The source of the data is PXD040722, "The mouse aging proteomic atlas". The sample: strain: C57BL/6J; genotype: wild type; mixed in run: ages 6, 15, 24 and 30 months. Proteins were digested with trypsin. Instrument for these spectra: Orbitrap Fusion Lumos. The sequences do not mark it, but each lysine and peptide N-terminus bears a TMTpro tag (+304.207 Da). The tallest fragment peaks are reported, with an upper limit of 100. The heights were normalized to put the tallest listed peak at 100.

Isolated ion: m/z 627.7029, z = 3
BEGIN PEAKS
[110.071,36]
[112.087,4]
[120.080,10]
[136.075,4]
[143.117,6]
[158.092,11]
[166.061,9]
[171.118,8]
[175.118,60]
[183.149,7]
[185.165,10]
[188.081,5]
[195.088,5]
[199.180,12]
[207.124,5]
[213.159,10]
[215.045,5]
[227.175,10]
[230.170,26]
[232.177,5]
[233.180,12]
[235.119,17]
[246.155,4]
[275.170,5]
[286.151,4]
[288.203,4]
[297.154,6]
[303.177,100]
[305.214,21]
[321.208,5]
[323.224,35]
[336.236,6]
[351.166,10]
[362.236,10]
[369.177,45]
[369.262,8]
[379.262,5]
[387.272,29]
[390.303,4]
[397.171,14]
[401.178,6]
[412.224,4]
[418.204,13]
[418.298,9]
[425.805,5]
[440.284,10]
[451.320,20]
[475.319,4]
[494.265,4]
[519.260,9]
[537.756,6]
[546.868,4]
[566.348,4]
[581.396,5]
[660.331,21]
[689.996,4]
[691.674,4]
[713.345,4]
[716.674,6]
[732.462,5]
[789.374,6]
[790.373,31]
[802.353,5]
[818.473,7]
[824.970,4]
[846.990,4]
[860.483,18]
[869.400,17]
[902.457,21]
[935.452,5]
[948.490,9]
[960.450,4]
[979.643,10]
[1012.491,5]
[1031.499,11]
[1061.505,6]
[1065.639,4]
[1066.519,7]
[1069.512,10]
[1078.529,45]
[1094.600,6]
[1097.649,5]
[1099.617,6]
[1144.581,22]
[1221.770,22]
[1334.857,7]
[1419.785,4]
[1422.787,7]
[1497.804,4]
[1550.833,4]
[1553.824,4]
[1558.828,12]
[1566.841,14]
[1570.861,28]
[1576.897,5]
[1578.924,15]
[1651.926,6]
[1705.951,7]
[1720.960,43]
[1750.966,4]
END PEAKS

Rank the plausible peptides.
KLELELEDGAR (secure)

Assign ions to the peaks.
112.087 → R-NH3 immonium
158.092 → y1-NH3
175.118 → y1
246.155 → y2
286.151 → y3-NH3
303.177 → y3
305.214 → whole tag
369.262 → b1++
401.178 → y4-NH3
418.204 → y4
425.805 → b2++
546.868 → b4++
660.331 → y6
789.374 → y7
818.473 → b9++
902.457 → y8
979.643 → b3
1031.499 → y9
1144.581 → y10
1221.770 → b5
1334.857 → b6
1578.924 → b8

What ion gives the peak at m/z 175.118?
m/z 175.118 is labelled y1, which refers to the last residue (R), charge 1+.

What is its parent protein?
ATP synthase subunit C lysine N-methyltransferase (Atpsckmt, Q9D1Z3), residues 167 to 177.